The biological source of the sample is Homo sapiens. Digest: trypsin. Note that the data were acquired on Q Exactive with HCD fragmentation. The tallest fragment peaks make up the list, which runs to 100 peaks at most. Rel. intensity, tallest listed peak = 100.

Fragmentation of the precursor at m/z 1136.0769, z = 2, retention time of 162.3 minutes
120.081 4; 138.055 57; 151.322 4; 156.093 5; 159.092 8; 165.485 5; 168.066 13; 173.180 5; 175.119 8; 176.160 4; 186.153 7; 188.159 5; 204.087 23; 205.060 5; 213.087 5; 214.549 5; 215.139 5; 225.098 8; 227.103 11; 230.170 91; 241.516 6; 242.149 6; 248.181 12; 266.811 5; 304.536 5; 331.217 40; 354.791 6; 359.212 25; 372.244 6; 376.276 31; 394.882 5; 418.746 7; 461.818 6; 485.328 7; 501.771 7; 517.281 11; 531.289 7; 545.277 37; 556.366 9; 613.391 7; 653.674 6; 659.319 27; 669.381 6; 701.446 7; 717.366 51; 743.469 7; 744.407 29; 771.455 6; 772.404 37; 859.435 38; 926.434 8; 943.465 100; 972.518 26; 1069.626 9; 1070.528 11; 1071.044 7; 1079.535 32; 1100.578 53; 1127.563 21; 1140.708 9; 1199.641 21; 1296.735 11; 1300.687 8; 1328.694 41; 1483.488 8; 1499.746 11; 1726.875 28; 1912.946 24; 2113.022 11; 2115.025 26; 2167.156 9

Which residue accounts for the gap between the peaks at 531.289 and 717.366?
Measured gap 186.077 versus residue mass 186.079: a match to tryptophan (W).

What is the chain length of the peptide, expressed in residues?
It has 18 residues.

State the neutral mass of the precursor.
2270.139 Da, which is the difference m/z − 1.00728 multiplied by 2.

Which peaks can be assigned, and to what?
* 159.09 = immonium W
* 227.10 = internal EP
* 230.17 = tag ion
* 242.15 = internal LQ
* 331.22 = a1
* 359.21 = b1
* 517.28 = a3
* 531.29 = y4
* 545.28 = b3
* 659.32 = b5
* 717.37 = y5
* 744.41 = a6
* 772.40 = b6
* 859.44 = b7
* 926.43 = y7-NH3
* 943.47 = y7
* 972.52 = b8
* 1070.53 = b17++
* 1100.58 = b9
* 1127.56 = prec-NH3++
* 1199.64 = b10
* 1300.69 = a11
* 1328.69 = b11
* 1499.75 = y12
* 1726.88 = y15
* 1912.95 = y17

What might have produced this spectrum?
[TMT6plex]-EGEGGLSLQVEPEWRNEL 99%

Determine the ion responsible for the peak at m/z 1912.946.
Peak m/z 1912.946 -> y17: the last 17 residues (GEGGLSLQVEPEWRNEL), charge 1+.

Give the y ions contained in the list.
y4, y5, y7, y12, y15 and y17.

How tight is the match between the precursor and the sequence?
Computed m/z 1136.0764, giving +0.5 ppm error.

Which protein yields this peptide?
Helicase MOV-10 (MOV10, Q9HCE1), residues 986 to 1003.